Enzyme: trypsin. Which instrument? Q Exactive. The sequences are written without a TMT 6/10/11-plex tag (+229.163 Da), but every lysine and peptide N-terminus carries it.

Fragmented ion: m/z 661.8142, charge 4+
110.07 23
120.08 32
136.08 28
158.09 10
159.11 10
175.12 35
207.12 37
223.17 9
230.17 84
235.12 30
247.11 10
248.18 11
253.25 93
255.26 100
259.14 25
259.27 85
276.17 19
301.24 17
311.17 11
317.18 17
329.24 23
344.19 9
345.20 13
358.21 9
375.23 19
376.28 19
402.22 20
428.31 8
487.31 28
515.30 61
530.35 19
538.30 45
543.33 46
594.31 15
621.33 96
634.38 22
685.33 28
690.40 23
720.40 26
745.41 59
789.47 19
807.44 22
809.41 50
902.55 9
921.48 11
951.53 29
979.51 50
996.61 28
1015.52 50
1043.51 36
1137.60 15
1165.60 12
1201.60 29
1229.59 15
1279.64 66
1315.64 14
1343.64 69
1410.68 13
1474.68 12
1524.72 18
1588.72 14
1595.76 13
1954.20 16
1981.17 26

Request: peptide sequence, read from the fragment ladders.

Neutral mass 2643.228 Da (precursor m/z 661.8142, 4+).

The y ions, taken from the C-terminus, build up from water plus a proton (19.018):
y1 175.12: +156.10 = R
y2 276.17: +101.05 = T
y3 375.23: +99.06 = V
y4 538.30: +163.07 = Y
y5 685.33: +147.03 = M(+15.99)
Intact peptide (MH+) less the final y ion: 1958.90 = an unread stretch

Reading the b ions from the N-terminus, with a proton (1.007) as the start:
b1 345.20: +344.19 = D with the terminal +229.16
b2 402.22: +57.02 = G
b3 515.30: +113.08 = L/I
b5 809.41: +294.11 = a gap that fits F + M(+15.99), or M + Y (order open)
b7 1043.51: +234.10 = a gap that fits A + Y, or F + S, or H + P (order open)
b8 1229.59: +186.08 = W
b9 1343.64: +114.05 = N
b10 1474.68: +131.04 = M
b11 1588.72: +114.04 = N

b 1588.72 plus y 685.33 differs from the neutral mass plus two protons by 371.19 = an unread stretch

From these steps alone: DGL{294.11}{234.10}WNMN{371.19}M[Oxidation]YVTR. Read L as L or I.

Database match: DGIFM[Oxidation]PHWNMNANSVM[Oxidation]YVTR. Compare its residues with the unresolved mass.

- FM[Oxidation]: calculated 294.104, observed 294.11
- PH: calculated 234.112, observed 234.10
- ANSV: calculated 371.180, observed 371.19
Its calculated mass is 2643.224 Da, and the precursor gives 2643.228.

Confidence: near certain, 98%
Identified fragments: 621.33 y_5-CH4SO; 230.17 intact tag; 1343.64 b_9; 1279.64 b_9-CH4SO; 515.30 b_3; 745.41 b_5-CH4SO; 979.51 b_7-CH4SO; 1015.52 a_7; 809.41 b_5; 538.30 y_4; 1043.51 b_7; 175.12 y_1; 120.08 imm F; 1201.60 a_8; 487.31 a_3; 136.08 imm Y; 685.33 y_5; 720.40 y_6-CH4SO; 259.14 y_2-NH3; 110.07 imm H; 807.44 y_7-CH4SO; 402.22 b_2; 276.17 y_2; 375.23 y_3; 1524.72 b_11-CH4SO; 1229.59 b_8; 1315.64 a_9; 1588.72 b_11; 1595.76 b_12-CH4SO; 345.20 b_1; 1410.68 b_10-CH4SO; 1165.60 b_8-CH4SO; 1474.68 b_10; 921.48 y_8-CH4SO; 158.09 y_1-NH3; 358.21 y_3-NH3